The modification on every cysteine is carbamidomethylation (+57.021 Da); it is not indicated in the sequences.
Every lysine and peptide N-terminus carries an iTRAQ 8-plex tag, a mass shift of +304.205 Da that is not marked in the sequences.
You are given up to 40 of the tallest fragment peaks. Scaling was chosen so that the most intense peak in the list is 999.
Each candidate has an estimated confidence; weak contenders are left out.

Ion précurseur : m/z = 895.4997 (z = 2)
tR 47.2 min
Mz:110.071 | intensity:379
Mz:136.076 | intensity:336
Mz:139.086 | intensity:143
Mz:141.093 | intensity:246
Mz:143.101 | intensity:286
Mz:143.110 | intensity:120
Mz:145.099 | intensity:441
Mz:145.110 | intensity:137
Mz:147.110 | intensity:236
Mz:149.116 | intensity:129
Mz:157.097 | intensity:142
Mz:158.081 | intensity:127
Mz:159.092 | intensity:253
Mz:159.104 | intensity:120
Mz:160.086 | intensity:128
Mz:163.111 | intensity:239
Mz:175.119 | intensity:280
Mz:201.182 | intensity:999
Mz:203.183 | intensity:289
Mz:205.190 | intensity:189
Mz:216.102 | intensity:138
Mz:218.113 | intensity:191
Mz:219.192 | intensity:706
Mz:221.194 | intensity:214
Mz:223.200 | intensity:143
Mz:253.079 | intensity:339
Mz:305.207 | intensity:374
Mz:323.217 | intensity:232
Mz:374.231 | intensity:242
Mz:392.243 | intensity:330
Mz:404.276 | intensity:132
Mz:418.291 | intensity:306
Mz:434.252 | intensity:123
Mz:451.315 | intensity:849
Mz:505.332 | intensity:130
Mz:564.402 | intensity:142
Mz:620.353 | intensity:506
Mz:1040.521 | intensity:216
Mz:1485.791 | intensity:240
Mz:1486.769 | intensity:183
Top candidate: SIDFGSEWIK [very high]
Modifications: only the fixed ones | Monoisotopic mass: 1788.9872 Da | Precursor error: -1.3 ppm | Explained intensity: 22% | Backbone bonds with an ion: 6 of 9 | Peptide ends: one end was not made by the enzyme
Labelled peaks: 451.32 y1; 564.40 y2; 392.24 b1; 505.33 b2; 620.35 b3; 1040.52 b7; 159.09 imm. W

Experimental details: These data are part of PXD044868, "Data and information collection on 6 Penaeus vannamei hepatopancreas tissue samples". Sample organism: Penaeus vannamei. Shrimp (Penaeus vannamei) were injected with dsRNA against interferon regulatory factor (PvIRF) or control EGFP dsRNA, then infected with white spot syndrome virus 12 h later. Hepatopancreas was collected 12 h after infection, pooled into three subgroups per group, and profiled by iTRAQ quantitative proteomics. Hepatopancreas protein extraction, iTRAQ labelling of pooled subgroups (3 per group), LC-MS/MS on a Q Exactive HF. Sample conditions: material: hepatopancreas; treatment: white spot syndrome virus infection; time: 12 h post infection. Peptides were produced with trypsin as the protease. Spectrometer: Q Exactive HF.